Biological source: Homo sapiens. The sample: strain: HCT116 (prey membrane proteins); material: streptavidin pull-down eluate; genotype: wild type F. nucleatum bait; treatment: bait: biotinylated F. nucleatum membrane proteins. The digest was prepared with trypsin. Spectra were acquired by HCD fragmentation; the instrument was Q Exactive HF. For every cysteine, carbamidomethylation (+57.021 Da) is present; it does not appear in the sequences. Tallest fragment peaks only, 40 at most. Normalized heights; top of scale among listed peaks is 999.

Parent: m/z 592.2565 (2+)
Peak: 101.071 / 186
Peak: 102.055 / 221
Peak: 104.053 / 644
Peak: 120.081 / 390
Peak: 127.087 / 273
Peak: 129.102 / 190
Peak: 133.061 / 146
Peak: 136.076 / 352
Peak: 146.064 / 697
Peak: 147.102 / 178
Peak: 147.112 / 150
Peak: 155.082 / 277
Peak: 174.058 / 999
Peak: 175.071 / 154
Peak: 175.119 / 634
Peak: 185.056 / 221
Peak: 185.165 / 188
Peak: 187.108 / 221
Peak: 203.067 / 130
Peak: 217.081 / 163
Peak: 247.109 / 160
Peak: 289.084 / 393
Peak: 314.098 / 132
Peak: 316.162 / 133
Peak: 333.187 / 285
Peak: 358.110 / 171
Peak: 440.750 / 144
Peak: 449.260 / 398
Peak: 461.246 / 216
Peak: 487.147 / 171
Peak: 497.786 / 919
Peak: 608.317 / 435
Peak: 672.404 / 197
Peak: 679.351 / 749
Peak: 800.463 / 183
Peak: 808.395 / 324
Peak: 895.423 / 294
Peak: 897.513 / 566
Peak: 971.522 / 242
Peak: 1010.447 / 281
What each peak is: 175.119: y1; 333.187: y3; 461.246: y4; 608.317: y5; 679.351: y6; 808.395: y7; 895.423: y8; 1010.447: y9; 174.058: b1; 289.084: b2; 316.162: y3-NH3; 358.110: b3-H2O; 487.147: b4-H2O; 146.064: a1; 175.071: int DS-CO; 185.056: int DS-H2O; 203.067: int DS; 217.081: int SE; 101.071: immonium Q; 102.055: immonium E; 104.053: immonium M; 120.081: immonium F
Possible identities:
* [+42.0106]-MDSEAFQSAR - secure
Modified residues: acetylation on the N-terminus | Formula: C48H74N14O19S | Calculated monoisotopic mass: 1182.4975 Da | Error: +0.8 ppm | Matched intensity: 62% | Precursor neutral mass: 1182.498 Da